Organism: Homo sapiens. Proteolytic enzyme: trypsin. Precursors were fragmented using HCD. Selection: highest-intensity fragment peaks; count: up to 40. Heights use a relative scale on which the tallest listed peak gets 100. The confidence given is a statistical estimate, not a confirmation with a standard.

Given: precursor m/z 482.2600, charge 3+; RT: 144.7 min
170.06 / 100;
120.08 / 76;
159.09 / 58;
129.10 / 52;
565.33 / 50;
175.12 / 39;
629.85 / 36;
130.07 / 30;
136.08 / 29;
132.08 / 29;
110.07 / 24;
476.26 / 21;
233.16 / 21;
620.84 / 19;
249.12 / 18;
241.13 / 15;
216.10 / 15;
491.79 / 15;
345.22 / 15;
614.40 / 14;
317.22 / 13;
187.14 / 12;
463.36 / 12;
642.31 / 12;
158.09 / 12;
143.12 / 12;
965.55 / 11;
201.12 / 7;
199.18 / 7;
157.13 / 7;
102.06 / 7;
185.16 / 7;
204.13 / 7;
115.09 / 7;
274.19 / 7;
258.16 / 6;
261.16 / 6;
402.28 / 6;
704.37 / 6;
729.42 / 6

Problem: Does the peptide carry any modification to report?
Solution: Nope.

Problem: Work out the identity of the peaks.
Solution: y1 +R (175.12); y3 +LG (345.22); y6 +GLV (614.40); y7 +D (729.42); y9^2 +PR (491.79); y10^2 +F (565.33); y11^2 +E (629.85); y1-NH3 (158.09); y9-NH3 (965.55); y11-H2O^2 (620.84); prec-H2O^3 (476.26); imm. E (102.06); imm. F (120.08); imm. W (159.09)

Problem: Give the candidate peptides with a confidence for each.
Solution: WEFPRDGLVLGR [99%]

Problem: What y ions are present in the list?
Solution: y1, y3, y6, y7, y9, y10 and y11.

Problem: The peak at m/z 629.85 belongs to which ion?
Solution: The ion at m/z 629.85 is y11^2, corresponding to the last 11 residues (EFPRDGLVLGR), charge 2+.

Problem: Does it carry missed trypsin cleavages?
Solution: Cleavage was missed after R5, for a total of 1.